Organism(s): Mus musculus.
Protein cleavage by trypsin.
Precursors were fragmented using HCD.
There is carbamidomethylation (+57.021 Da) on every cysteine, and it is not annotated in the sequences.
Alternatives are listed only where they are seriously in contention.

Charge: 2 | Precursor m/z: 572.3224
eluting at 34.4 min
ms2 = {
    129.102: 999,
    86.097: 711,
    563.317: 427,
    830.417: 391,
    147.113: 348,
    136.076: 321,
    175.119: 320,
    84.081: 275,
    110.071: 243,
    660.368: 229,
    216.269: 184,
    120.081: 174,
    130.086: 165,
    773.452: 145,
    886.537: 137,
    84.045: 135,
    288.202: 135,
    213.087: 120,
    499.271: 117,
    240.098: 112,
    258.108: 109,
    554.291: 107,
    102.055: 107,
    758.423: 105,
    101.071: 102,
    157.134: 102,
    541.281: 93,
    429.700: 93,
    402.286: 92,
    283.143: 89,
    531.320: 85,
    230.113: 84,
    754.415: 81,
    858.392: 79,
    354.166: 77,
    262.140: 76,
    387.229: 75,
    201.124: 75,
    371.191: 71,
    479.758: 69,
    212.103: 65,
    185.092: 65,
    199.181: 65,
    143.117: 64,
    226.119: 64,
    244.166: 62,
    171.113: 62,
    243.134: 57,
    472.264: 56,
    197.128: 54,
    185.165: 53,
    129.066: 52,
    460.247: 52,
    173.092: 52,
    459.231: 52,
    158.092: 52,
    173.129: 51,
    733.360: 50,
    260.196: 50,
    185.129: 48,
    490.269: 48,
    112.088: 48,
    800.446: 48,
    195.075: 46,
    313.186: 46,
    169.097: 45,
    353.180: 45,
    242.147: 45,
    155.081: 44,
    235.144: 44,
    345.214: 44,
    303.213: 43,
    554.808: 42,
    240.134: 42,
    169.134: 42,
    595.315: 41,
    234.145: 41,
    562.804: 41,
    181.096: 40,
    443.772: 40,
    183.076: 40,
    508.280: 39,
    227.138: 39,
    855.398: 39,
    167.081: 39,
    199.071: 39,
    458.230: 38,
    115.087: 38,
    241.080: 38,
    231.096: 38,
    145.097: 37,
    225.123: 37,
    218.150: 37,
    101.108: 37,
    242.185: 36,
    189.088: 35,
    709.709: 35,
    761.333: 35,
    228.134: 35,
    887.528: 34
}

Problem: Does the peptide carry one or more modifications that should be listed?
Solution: No.

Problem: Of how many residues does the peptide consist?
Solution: 9 residues long.

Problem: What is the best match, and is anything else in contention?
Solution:
1. QELLEEVRK	high, 99%

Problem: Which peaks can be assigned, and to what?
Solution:
84.045	imm. E-H2O
84.081	imm. K-NH3
86.097	imm. L/I
101.071	a1
101.108	imm. K
102.055	imm. E
112.088	imm. R-NH3
129.102	y1-H2O
130.086	y1-NH3
147.113	y1
230.113	a2
240.098	b2-H2O
241.080	b2-NH3
258.108	b2
303.213	y2
353.180	b3-H2O
354.166	b3-NH3
371.191	b3
387.229	y6^2
402.286	y3
443.772	y7^2
490.269	b8-H2O^2
499.271	b8^2
531.320	y4
563.317	parent-H2O^2
595.315	b5-H2O
660.368	y5
773.452	y6
886.537	y7

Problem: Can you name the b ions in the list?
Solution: b2, b3 and b8.